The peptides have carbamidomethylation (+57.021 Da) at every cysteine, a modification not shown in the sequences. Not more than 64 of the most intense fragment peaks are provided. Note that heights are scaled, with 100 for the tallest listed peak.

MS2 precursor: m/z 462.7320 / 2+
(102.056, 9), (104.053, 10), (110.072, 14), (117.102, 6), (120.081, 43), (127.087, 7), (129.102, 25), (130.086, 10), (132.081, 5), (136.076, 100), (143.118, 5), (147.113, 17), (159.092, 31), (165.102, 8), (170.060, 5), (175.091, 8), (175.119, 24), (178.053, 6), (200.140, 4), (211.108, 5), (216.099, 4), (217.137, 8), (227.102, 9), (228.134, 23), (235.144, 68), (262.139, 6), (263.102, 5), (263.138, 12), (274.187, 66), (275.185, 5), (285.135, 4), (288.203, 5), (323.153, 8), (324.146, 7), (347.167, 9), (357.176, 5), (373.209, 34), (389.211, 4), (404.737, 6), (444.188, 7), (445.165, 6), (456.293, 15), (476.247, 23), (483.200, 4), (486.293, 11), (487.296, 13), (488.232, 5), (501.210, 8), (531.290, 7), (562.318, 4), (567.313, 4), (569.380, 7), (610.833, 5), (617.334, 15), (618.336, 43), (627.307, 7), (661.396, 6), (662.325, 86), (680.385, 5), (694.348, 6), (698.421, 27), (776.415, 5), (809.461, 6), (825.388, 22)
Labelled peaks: 136.076 is Y immonium, 159.092 is W immonium, 175.119 is y1, 235.144 is a2, 263.138 is b2, 274.187 is y2, 323.153 is y5-17^2, 389.211 is y3, 476.247 is y4, 662.325 is y5, 825.388 is y6
Top hit: VYWSDVR
Estimated confidence: 0.99
Mods: none
Molecular formula: C43H61N11O12
Theoretical neutral mass: 923.4501 Da
Mass error: -0.7 ppm
Intensity explained: 45%
Bonds covered: 6 of 6
Protein match: Prolow-density lipoprotein receptor-related protein 1 (Lrp1, Q91ZX7)
Residues: 1630-1636
Taxon: Mus musculus
Order not fixed by the main ion series: none

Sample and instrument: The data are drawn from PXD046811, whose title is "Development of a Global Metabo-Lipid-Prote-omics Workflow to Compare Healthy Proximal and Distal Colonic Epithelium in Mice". Source species: Mus musculus. The sample: genotype: wild type; health: healthy. Protease for the digest: trypsin. The mass spectrometer used was Q Exactive HF-X, with HCD as the fragmentation method.